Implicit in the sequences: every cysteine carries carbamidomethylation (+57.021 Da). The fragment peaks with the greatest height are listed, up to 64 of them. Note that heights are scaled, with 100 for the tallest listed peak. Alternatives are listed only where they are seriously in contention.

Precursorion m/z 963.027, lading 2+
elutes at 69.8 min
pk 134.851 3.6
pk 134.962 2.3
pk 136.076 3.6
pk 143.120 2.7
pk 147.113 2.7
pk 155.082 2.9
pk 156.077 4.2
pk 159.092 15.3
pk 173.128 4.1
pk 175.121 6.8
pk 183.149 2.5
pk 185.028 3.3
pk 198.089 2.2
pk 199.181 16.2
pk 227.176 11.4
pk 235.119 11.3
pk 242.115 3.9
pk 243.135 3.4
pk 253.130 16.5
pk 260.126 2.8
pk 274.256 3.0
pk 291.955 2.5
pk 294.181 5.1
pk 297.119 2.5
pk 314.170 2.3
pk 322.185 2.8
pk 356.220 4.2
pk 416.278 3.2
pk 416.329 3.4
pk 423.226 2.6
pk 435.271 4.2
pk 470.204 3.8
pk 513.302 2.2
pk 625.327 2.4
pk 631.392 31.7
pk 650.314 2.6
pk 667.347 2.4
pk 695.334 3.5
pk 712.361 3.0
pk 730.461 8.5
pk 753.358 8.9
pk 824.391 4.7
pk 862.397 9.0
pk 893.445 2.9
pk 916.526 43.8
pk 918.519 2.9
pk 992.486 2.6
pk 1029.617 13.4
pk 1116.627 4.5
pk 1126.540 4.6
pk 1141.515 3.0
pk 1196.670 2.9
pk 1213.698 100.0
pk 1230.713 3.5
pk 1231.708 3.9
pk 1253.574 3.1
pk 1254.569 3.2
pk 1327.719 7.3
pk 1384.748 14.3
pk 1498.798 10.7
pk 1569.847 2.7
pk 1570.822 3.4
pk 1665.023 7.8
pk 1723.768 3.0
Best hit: LLEANGNPSIGEVPVLFR (99%)
PTMs: none
Elemental formula: C87H141N23O26
Calculated monoisotopic mass: 1924.0418 Da
Matched intensity: 62%
Bonds covered: 14 of 17
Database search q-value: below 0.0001
Neutral mass: 1924.039 Da
Ions assigned: y1+ (175.12) | a2+ (199.18) | b2+ (227.18) | internal LE (243.14) | internal LEA (314.17) | y2+ (322.19) | b3+ (356.22) | y3+ (435.27) | y5+ (631.39) | b7-NH3+ (695.33) | b7+ (712.36) | y6+ (730.46) | y8+ (916.53) | b10-NH3+ (992.49) | y9+ (1029.62) | y10+ (1116.63) | y11-NH3+ (1196.67) | y11+ (1213.70) | y12+ (1327.72) | y13+ (1384.75) | y14+ (1498.80) | y15+ (1569.85)

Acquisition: Organism of origin: Drosophila melanogaster. The sample: material: flight muscle. The sample was digested using trypsin. Acquired on Q Exactive HF with HCD.